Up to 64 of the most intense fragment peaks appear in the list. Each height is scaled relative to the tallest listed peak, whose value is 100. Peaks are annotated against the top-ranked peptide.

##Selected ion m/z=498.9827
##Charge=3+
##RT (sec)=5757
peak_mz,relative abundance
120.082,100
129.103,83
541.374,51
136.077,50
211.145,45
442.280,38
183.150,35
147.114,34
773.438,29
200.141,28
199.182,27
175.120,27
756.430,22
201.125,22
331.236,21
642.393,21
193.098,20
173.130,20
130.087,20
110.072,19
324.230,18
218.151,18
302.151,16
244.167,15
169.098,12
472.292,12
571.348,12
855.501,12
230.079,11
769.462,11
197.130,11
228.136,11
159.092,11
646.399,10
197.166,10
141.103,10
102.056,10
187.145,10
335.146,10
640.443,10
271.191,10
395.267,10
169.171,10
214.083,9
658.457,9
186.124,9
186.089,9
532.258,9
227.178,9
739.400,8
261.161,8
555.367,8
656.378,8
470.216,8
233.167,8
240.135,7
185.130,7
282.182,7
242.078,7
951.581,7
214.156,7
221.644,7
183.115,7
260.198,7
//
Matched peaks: 147.114 -> y1 +K, 218.151 -> y2 +A, 331.236 -> y3 +I, 541.374 -> y5 +PI, 271.191 -> y5^2, 640.443 -> y6 +V, 571.348 -> b5, 756.430 -> b7 +AN, 855.501 -> b8 +V, 129.103 -> y1-H2O, 130.087 -> y1-NH3, 200.141 -> y2-H2O, 201.125 -> y2-NH3, 739.400 -> b7-NH3, 324.230 -> internal PII, 395.267 -> internal PIIA, 102.056 -> imm E
Rank 1: KLSEIANVVPIIAK 0.99
PTMs: none; Error: +5.4 ppm; Backbone bonds with an ion: 7 of 13; Protein match: Cell division control protein 10 (CDC10, P39827); Organism: Candida albicans; Observed mass: 1493.926 Da; Order not shown by the fragments: K1-I5, A6-N7, P10-I11

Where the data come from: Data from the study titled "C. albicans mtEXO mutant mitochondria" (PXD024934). Sample source (organism): Candida albicans. The sample: material: isolated mitochondria; extract: FASP trypsin digest. The sample was digested using trypsin. Run on LTQ Orbitrap Elite, fragmented with HCD.